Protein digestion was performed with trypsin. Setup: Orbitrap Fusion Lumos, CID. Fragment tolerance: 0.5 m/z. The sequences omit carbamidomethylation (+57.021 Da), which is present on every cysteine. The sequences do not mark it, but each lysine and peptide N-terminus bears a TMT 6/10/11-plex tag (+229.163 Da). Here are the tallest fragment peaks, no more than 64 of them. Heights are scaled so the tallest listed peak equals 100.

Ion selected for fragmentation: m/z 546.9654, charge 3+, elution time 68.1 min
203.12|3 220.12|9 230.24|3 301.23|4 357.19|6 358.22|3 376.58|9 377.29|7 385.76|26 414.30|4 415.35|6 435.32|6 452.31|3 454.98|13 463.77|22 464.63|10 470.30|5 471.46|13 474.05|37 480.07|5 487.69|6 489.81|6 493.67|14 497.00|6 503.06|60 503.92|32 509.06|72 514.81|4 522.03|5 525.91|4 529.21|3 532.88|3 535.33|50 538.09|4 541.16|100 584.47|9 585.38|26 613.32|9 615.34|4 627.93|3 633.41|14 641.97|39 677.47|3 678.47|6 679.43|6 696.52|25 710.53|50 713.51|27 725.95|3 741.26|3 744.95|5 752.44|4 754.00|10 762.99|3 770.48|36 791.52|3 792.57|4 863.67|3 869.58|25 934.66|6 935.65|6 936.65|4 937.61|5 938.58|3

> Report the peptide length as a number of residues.
A total of 12 residues.

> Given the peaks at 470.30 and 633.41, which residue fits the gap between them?
The difference is 163.11, which corresponds to tyrosine (Y), residue mass 163.06.

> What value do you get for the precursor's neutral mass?
1637.874 Da, where the mass equals 3 times (m/z − 1.00728).

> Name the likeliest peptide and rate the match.
QILEGVHYLHSN
Conf.: near certain, 99%

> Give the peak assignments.
203.12 is y2-NH3; 220.12 is y2; 357.19 is y3; 385.76 is y6++; 452.31 is y4-H2O; 454.98 is y8-H2O++; 463.77 is y8++; 470.30 is y4; 471.46 is b2; 474.05 is b10+++; 503.06 is b11+++; 541.16 is p-H2O+++; 584.47 is b3; 615.34 is y5-H2O; 633.41 is y5; 696.52 is b4-NH3; 710.53 is b10++; 713.51 is b4; 754.00 is b11++; 770.48 is b5 or y6; 869.58 is b6 or y7

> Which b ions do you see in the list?
b2, b3, b4, b10 and b11.

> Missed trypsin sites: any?
The peptide contains none.

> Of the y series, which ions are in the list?
y2, y3, y4, y5, y6 and y8.

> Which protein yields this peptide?
Mitogen-activated protein kinase kinase kinase 2 (MAP3K2, Q9Y2U5), residues 466 to 477.